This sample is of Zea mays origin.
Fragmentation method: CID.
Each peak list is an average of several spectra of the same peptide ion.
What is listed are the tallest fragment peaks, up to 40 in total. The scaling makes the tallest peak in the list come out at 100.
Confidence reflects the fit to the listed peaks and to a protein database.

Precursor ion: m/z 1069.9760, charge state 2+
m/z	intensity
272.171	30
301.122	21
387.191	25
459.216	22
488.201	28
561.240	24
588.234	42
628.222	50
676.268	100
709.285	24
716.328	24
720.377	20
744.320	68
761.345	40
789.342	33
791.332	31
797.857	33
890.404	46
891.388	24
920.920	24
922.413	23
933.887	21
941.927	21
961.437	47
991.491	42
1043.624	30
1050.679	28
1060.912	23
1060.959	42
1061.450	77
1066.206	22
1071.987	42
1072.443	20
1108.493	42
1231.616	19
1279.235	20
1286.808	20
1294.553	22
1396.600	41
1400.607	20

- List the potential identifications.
  WAESNGVTGEFATIC[Carbamidomethyl]EDPR
Reliability: 99%
Lower-ranked matches: -

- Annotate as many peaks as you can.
  y2: 272.171
y3: 387.191
y5: 676.268
y6: 789.342
y7: 890.404
y8: 961.437
y9: 1108.493
y11: 1294.553
b5: 588.234
b7: 744.320
b6-NH3: 628.222
a7: 716.328
p-H2O++: 1060.959
p-NH3++: 1061.450

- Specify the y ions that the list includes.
  y2, y3, y5, y6, y7, y8, y9 and y11.